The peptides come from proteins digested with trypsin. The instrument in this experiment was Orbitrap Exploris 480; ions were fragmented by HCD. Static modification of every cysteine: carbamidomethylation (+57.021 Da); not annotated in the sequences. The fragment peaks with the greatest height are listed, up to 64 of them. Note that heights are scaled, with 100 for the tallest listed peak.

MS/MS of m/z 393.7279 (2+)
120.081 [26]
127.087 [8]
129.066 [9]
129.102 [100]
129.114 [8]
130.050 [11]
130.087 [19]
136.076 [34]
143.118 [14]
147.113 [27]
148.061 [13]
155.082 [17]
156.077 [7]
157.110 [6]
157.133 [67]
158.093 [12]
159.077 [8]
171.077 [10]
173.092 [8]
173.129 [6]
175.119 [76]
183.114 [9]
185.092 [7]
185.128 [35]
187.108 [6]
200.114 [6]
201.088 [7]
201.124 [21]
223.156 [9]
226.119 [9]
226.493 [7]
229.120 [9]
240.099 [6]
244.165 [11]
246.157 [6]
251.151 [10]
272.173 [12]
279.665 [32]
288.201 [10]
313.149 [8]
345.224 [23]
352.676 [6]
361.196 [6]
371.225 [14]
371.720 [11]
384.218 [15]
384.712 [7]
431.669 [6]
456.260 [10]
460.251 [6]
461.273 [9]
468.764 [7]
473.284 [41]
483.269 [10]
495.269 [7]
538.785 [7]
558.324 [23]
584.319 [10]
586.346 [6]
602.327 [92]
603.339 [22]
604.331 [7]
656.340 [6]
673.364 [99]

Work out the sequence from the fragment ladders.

With m/z 393.7279 and charge 2+, the precursor has a neutral mass of 785.441 Da.

The y series is read from the C-terminus and starts from water plus a proton (19.018):
y1 175.119: +156.101 = R
y2 288.201: +113.082 = L/I
y3 345.224: +57.023 = G
y4 473.284: +128.060 = Q
y5 602.327: +129.043 = E
y6 673.364: +71.037 = A
Last y ion to whole peptide (MH+): 113.08 = L/I

Match = LAEQGIR, mass (calc.) = 785.440 Da. Note that the steps do not separate L from I.

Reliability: firm, 99%
What each peak is: 129.114 is Imm-R; 157.110 is y1-H2O; 157.133 is a2; 158.093 is y1-NH3; 173.092 is AE-CO internal; 175.119 is y1; 185.128 is b2; 201.088 is AE internal; 288.201 is y2; 345.224 is y3; 456.260 is y4-NH3; 473.284 is y4; 584.319 is y5-H2O; 602.327 is y5; 656.340 is y6-NH3; 673.364 is y6